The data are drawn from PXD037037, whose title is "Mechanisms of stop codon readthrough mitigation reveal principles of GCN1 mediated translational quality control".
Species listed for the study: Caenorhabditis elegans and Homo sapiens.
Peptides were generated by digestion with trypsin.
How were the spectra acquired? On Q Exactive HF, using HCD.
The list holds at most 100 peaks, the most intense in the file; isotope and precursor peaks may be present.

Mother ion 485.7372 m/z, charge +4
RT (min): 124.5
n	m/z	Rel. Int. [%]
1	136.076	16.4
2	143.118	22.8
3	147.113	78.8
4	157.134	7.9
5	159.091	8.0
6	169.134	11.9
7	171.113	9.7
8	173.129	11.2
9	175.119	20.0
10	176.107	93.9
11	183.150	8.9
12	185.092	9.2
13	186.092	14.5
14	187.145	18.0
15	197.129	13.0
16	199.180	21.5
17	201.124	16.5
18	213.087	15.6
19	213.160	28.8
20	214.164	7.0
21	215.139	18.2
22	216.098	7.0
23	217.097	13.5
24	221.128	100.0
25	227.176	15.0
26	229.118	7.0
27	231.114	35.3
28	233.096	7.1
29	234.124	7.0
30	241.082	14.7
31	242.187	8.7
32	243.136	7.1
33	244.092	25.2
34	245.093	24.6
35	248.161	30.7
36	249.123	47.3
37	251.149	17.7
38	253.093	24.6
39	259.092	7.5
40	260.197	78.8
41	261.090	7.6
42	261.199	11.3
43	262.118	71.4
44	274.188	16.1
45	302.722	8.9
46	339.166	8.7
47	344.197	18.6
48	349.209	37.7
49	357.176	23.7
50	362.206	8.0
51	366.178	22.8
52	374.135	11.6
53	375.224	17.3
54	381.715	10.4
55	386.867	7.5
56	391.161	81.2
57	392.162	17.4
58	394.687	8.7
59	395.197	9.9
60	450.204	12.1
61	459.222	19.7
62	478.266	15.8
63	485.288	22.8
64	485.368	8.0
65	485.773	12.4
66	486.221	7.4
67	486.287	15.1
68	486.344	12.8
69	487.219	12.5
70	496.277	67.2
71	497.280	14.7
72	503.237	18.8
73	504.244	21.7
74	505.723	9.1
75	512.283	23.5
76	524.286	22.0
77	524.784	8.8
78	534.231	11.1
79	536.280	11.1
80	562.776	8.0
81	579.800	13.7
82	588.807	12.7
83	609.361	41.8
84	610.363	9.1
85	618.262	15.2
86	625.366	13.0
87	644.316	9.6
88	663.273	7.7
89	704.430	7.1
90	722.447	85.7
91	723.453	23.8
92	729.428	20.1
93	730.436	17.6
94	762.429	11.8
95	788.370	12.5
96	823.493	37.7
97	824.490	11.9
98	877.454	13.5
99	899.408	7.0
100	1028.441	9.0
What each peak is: y1 +K (147.11); y2 +L (260.20); y3 +D (375.22); y4 +H (512.28); y5 +L (625.37); y6 +H (762.43); y6++ (381.72); y7 +D (877.45); y9++ +GI (524.29); y10++ +E (588.81); b2 +FN (262.12); b3 +E (391.16); b4 +L (504.24); y2-H2O (242.19); y10-H2O++ (579.80); y11-H2O++ (644.32); b3-NH3 (374.14); b5-NH3 (618.26); a2 (234.12); int(NEL-H2O) (339.17); int(NEL) (357.18); int(IDH) (366.18); int(DHLH) (503.24); y2 13C (261.20); b3 13C (392.16); y9++ 13C (524.78)
Suggested sequence: FNELMEEGIDHLHDLK
Match probability: 99%
Chemical formula: C85H130N22O28S; Error: +2.6 ppm; Measured neutral mass: 1938.920 Da
Further peaks fit a co-eluting peptide: FTLIFTTK, charge 2, m/z 485.79; its peaks: y2 (248.16); b2 (249.12); y3 (349.21); b3 (362.21); y4 (496.28); y5 (609.36); y6 (722.45); y7 (823.49)